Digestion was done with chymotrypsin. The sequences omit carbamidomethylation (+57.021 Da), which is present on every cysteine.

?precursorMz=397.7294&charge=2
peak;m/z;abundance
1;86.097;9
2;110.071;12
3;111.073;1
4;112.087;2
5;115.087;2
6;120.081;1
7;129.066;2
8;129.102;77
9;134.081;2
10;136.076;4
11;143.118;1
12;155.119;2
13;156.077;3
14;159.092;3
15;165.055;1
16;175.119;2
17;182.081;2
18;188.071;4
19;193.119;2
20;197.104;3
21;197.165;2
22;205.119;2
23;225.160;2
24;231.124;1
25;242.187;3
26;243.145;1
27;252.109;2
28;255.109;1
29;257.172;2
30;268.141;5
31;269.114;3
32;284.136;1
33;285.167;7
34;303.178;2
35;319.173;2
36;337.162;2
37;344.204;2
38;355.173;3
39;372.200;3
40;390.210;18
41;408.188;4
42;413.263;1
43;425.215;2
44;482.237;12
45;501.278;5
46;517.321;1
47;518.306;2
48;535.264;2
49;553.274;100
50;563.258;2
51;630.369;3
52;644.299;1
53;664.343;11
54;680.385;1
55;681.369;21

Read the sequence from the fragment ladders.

The neutral mass is 793.444 Da for the 2+ precursor at m/z 397.7294.

y-ion ladder, read starting at the C-terminus, from H2O plus a proton (19.018):
y1 182.081: +163.063 = Y
y2 269.114: +87.033 = S
y3 425.215: +156.101 = R
y4 482.237: +57.022 = G
y5 553.274: +71.037 = A
y6 681.369: +128.095 = K
Gap from the last y ion to MH+: 113.08 = L/I

Sequence matched: LKAGRSY (theoretical mass 793.445 Da). Caveat: nothing in these steps tells L from I.

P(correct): 0.99
Assignments: 86.097 [Imm-L/I], 112.087 [Imm-R-NH3], 129.066 [internal AG], 136.076 [Imm-Y], 182.081 [y1+], 225.160 [b2-NH3+], 242.187 [b2+], 269.114 [y2+], 285.167 [internal AGR], 372.200 [internal AGRS], 408.188 [y3-NH3+], 413.263 [internal KAGR], 425.215 [y3+], 482.237 [y4+], 535.264 [y5-H2O+], 553.274 [y5+], 664.343 [y6-NH3+], 681.369 [y6+]